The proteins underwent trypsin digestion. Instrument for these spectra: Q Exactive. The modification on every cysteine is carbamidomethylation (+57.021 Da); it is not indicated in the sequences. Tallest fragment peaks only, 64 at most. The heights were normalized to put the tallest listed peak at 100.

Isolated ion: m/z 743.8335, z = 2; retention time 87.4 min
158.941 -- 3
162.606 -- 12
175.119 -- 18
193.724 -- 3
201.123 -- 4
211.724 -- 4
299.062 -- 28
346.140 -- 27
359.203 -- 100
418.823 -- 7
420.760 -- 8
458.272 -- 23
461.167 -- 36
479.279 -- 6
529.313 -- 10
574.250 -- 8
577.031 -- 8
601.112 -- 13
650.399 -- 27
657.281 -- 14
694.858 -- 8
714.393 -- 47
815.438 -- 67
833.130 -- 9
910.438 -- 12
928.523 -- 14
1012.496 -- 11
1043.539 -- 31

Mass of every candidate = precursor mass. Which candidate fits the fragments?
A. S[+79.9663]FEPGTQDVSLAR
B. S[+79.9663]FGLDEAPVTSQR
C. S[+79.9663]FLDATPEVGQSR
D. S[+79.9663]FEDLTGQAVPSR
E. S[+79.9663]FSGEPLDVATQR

Answer: D (S[+79.9663]FEDLTGQAVPSR). Matched b and y ions per candidate: 2 for A, 1 for B, 1 for C, 8 for D and 1 for E.

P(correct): 0.99
Peaks accounted for: 175.119 y1 | 346.140 b3-H3PO4 | 359.203 y3 | 458.272 y4 | 461.167 b4-H3PO4 | 529.313 y5 | 574.250 b5-H3PO4 | 714.393 y7 | 815.438 y8 | 928.523 y9 | 1043.539 y10